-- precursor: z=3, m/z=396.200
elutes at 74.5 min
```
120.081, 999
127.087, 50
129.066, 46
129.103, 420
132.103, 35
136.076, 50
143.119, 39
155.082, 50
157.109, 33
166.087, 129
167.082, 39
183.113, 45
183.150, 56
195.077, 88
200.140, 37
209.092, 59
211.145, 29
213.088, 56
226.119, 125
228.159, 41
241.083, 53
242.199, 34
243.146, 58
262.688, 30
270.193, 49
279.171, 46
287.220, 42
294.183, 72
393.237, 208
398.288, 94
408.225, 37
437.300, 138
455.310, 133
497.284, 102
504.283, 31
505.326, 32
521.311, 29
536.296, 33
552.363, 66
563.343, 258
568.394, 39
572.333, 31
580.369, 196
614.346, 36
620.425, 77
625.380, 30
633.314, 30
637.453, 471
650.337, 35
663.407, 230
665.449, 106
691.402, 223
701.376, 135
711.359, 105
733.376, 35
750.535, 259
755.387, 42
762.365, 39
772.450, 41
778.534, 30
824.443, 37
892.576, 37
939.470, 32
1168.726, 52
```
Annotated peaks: imm(F) at 120.08 | y1 at 132.10 | b2-H2O at 241.08 | y2 at 279.17 | internal-LERH at 536.30 | y4 at 572.33 | y5 at 701.38
Matches:
- EENLERHFL	0.98
PTMs: none
Chemical formula: C52H79N15O17
Theoretical neutral mass: 1185.5778 Da
Bond coverage: 4 of 8
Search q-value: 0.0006
Protein: Guanylate-binding protein 4 (GBP4, Q96PP9)
Order not fixed by the main ion series: E1-L4, R6-H7
Probably mixed in: RLKGPLLNKF (3+, m/z 395.92): y1 at 166.09 | b2 at 270.19 | y2 at 294.18 | b3 at 398.29 | y3 at 408.23 | b4 at 455.31 | y4 at 521.31 | b5 at 552.36 | b6 at 665.45 | b7 at 778.53 | b8 at 892.58

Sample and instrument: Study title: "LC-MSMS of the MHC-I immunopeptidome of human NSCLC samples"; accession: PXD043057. In terms of species, the sample is from Homo sapiens. The sample: material: lung tumor tissue; clinical group: non-small cell lung carcinoma; extract: MHC class I immunoprecipitation (W6/32), eluted peptides. No protease was added before measurement. Spectrometer: orbitrap.